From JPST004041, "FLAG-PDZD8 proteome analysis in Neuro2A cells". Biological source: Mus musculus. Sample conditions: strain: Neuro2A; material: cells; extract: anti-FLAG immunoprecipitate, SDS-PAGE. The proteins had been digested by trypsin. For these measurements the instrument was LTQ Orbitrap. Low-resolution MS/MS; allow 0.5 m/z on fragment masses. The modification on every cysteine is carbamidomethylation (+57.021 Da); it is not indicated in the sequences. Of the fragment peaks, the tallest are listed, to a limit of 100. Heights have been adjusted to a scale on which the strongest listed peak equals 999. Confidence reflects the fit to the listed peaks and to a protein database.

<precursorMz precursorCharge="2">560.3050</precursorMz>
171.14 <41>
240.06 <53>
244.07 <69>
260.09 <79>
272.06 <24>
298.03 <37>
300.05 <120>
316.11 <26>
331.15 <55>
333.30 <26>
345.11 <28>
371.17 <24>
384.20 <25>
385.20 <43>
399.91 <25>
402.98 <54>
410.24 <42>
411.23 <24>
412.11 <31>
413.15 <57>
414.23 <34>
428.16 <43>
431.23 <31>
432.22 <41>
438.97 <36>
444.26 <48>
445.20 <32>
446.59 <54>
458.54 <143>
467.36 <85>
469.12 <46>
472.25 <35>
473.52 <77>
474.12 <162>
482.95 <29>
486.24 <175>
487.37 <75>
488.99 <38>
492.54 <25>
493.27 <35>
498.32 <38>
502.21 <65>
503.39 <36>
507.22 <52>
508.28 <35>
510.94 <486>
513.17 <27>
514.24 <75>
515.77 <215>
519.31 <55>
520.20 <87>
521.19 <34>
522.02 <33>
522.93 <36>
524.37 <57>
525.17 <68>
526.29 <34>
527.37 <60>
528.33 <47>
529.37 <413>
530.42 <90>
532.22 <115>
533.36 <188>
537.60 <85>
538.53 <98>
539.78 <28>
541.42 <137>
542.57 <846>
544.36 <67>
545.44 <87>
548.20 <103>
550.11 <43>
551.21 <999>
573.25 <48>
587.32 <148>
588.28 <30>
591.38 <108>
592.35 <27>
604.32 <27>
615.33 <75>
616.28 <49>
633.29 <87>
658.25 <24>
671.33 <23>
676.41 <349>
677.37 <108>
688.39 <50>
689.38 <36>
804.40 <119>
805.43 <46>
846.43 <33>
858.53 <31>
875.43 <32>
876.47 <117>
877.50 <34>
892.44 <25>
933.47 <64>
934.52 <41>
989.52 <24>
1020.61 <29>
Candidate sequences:
1. VSEKFPTSPK, probability 99%
Mods: none | Chemical formula: C51H82N12O16 | Monoisotopic mass: 1118.5972 Da | Explained intensity: 39% | Cleavages seen: 8 of 9 | Protein's organism: Mus musculus | Precursor neutral mass: 1118.595 Da
Marked peaks: 331.15 (y3), 432.22 (y4), 529.37 (y5), 676.41 (y6), 804.40 (y7), 933.47 (y8), 467.36 (y8^2+), 1020.61 (y9), 510.94 (y9^2+), 316.11 (b3), 444.26 (b4), 591.38 (b5), 688.39 (b6), 876.47 (b8), 671.33 (b6-NH3), 858.53 (b8-H2O), 551.21 (prec-H2O^2+), 530.42 (y5 isotope), 592.35 (b5 isotope), 677.37 (y6 isotope), 805.43 (y7 isotope), 877.50 (b8 isotope), 934.52 (y8 isotope)